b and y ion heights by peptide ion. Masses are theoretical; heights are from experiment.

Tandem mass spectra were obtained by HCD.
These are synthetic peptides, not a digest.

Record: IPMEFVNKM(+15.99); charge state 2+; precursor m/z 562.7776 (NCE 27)
- 166.053|10.7 y1
- 211.144|7.0 b2
- 294.148|3.3 y2
- 408.191|5.1 y3
- 457.709|1.9 y7++
- 471.227|3.3 b4
- 480.255|0.4 b8++
- 506.236|100.0 y8++
- 507.260|5.1 y4
- 618.296|1.9 b5
- 654.328|10.4 y5
- 717.364|2.4 b6
- 783.371|12.3 y6
- 831.407|2.4 b7
- 914.411|16.0 y7
- 959.502|3.9 b8
- 1011.464|11.5 y8

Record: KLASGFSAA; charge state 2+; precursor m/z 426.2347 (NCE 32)
- 161.092|99.3 y2
- 242.186|11.0 b2
- 248.124|11.5 y3
- 313.223|18.2 b3
- 346.192|7.8 b7++
- 400.255|16.8 b4
- 457.277|61.5 b5
- 604.345|68.3 b6
- 691.377|100.0 b7
- 762.414|35.6 b8

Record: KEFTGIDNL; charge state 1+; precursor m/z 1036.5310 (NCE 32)
- 258.145|18.8 b2
- 361.172|13.9 y3
- 405.213|31.8 b3
- 506.261|35.6 b4
- 563.282|32.6 b5
- 632.325|16.7 y6
- 676.366|92.5 b6
- 779.393|17.2 y7
- 791.393|100.0 b7
- 905.436|33.1 b8

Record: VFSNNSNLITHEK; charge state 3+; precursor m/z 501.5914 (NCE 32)
- 147.113|26.4 y1
- 207.111|15.0 y3++
- 247.144|26.9 b2
- 276.155|18.2 y2
- 413.214|31.4 y3
- 471.256|6.0 y8++
- 514.262|100.0 y4
- 528.278|13.6 y9++
- 562.262|4.5 b5
- 585.299|11.8 y10++
- 627.346|71.2 y5
- 628.815|41.0 y11++
- 702.349|20.2 y12++
- 740.430|29.7 y6
- 854.473|27.5 y7
- 941.505|34.6 y8
- 1055.548|19.7 y9
- 1169.591|6.7 y10
- 1256.623|4.6 y11

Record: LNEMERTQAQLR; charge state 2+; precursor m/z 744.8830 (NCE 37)
- 175.119|100.0 y1
- 228.134|60.6 b2
- 288.203|16.6 y2
- 357.177|50.1 b3
- 416.262|14.0 y3
- 436.757|58.7 y7++
- 487.299|23.7 y4
- 488.217|3.8 b4
- 537.256|4.6 b9++
- 566.798|53.9 y9++
- 601.285|4.1 b10++
- 615.357|25.2 y5
- 631.320|12.3 y10++
- 688.341|13.2 y11++
- 716.405|74.6 y6
- 773.361|11.3 b6
- 874.409|3.7 b7
- 1002.467|12.8 b8
- 1073.504|22.9 b9
- 1201.563|38.5 b10
- 1314.647|17.0 b11